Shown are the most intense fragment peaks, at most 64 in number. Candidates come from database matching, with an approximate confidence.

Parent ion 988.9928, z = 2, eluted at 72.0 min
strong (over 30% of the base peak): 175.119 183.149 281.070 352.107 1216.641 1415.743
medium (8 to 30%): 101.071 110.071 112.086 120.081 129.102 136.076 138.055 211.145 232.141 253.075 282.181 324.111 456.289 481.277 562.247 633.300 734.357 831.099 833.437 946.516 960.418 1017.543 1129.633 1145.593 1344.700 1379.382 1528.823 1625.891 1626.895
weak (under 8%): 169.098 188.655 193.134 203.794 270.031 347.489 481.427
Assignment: C(pyrocam)HAPLAQAQALVTSELER
Conf.: more likely than not, 75%
Ion assignments: 175.119 y1, 734.357 y6, 833.437 y7, 946.516 y8, 1017.543 y9, 1145.593 y10, 1216.641 y11, 1344.700 y12, 1415.743 y13, 1528.823 y14, 1625.891 y15, 281.070 b2, 352.107 b3, 562.247 b5, 960.418 b9, 253.075 a2, 324.111 a3, 169.098 int AP, 282.181 int APL, 481.277 int PLAQA, 101.071 imm(Q), 110.071 imm(H), 112.086 imm(R-NH3), 1626.895 y15 13C

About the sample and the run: Sample from Mus musculus. Conditions of this sample: strain: C57BL/6J; material: hippocampus; time: 7 days after status epilepticus induction. Proteins were digested with trypsin. Acquired on Q Exactive.